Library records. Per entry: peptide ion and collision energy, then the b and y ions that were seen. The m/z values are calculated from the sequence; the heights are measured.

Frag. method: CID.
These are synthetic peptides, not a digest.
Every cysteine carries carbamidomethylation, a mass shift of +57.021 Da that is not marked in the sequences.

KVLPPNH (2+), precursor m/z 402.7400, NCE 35
[156.077, 13] <y1>
[228.171, 11] <b2>
[232.616, 1] <y4++>
[270.120, 11] <y2>
[325.205, 78] <b6++>
[341.255, 45] <b3>
[367.172, 11] <y3>
[438.307, 3] <b4>
[464.225, 100] <y4>
[535.360, 1] <b5>
[577.309, 52] <y5>
[649.403, 13] <b6>
[676.378, 38] <y6>

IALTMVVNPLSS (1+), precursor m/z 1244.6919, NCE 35
[399.260, 2] <b4>
[403.219, 4] <y4>
[517.262, 11] <y5>
[530.301, 4] <b5>
[616.330, 8] <y6>
[629.369, 17] <b6>
[715.398, 4] <y7>
[728.438, 25] <b7>
[842.480, 100] <b8>
[846.439, 7] <y8>
[939.533, 25] <b9>
[947.487, 9] <y9>
[1052.617, 48] <b10>
[1060.571, 16] <y10>
[1139.649, 66] <b11>

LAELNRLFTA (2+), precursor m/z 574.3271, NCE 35
[191.103, 25] <y2>
[479.279, 12] <b8++>
[529.803, 75] <b9++>
[697.399, 12] <b6>
[721.399, 25] <y6>
[810.483, 50] <b7>
[834.483, 12] <y7>
[957.552, 100] <b8>
[963.526, 25] <y8>

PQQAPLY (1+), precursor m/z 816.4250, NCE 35
[354.177, 26] <b3>
[392.218, 20] <y3>
[425.214, 100] <b4>
[463.255, 10] <y4>
[522.267, 5] <b5>
[591.314, 10] <y5>
[635.351, 42] <b6>
[719.372, 2] <y6>

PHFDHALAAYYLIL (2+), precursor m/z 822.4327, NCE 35
[497.214, 1] <b4>
[521.333, 1] <y4>
[562.270, 6] <b10++>
[643.801, 21] <b11++>
[684.397, 3] <y5>
[700.343, 82] <b12++>
[705.310, 3] <b6>
[755.434, 3] <y6>
[756.885, 100] <b13++>
[773.906, 2] <y13++>
[889.432, 3] <b8>
[960.469, 7] <b9>
[1123.532, 5] <b10>
[1286.595, 3] <b11>
[1399.679, 3] <b12>

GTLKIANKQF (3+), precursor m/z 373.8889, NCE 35
[159.076, 10] <b2>
[166.086, 41] <y1>
[200.631, 3] <b4++>
[257.173, 3] <b5++>
[292.692, 13] <b6++>
[294.145, 3] <y2>
[304.164, 3] <y5++>
[349.713, 5] <b7++>
[400.255, 2] <b4>
[413.761, 3] <b8++>
[422.240, 2] <y3>
[424.753, 13] <y7++>
[477.790, 74] <b9++>
[481.295, 100] <y8++>
[513.340, 8] <b5>
[531.819, 39] <y9++>
[536.283, 5] <y4>

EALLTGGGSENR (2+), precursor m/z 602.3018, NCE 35
[201.087, 5] <b2>
[289.162, 4] <y2>
[310.143, 2] <y6++>
[314.171, 16] <b3>
[418.204, 8] <y3>
[427.255, 11] <b4>
[445.720, 8] <y9++>
[502.262, 19] <y10++>
[505.237, 6] <y4>
[528.303, 20] <b5>
[537.781, 2] <y11++>
[562.258, 13] <y5>
[585.324, 13] <b6>
[619.279, 19] <y6>
[642.346, 3] <b7>
[676.301, 100] <y7>
[699.367, 2] <b8>
[777.349, 99] <y8>
[786.399, 2] <b9>
[890.433, 26] <y9>
[915.442, 3] <b10>
[1003.517, 5] <y10>
[1029.485, 2] <b11>

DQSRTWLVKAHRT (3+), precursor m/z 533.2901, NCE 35
[244.093, 3] <b2>
[276.167, 4] <y2>
[294.640, 3] <b5++>
[387.680, 3] <b6++>
[413.226, 32] <y3>
[484.263, 100] <y4>
[487.226, 4] <b4>
[505.798, 3] <y8++>
[556.322, 3] <y9++>
[588.274, 4] <b5>
[612.358, 68] <y5>
[634.373, 3] <y10++>
[661.852, 6] <b11++>
[677.889, 12] <y11++>
[711.426, 24] <y6>
[739.902, 3] <b12++>
[774.353, 18] <b6>
[824.510, 3] <y7>
[887.437, 39] <b7>
[986.505, 40] <b8>
[1114.600, 3] <b9>

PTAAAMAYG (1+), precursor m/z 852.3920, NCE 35
[270.145, 1] <b3>
[341.182, 3] <b4>
[412.219, 8] <b5>
[512.217, 3] <y5>
[543.260, 20] <b6>
[583.254, 1] <y6>
[614.297, 61] <b7>
[654.292, 3] <y7>
[755.339, 2] <y8>
[777.360, 100] <b8>

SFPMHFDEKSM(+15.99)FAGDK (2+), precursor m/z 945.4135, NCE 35
[572.253, 3] <y10++>
[600.260, 9] <b5>
[684.302, 3] <y6>
[714.317, 21] <y12++>
[747.328, 9] <b6>
[771.334, 12] <y7>
[786.336, 3] <b13++>
[814.847, 3] <b14++>
[828.363, 100] <y14++>
[862.355, 21] <b7>
[872.361, 61] <b15++>
[899.429, 12] <y8>
[901.897, 18] <y15++>
[991.398, 9] <b8>
[1028.472, 15] <y9>
[1119.493, 9] <b9>
[1143.499, 15] <y10>
[1290.567, 15] <y11>
[1427.626, 6] <y12>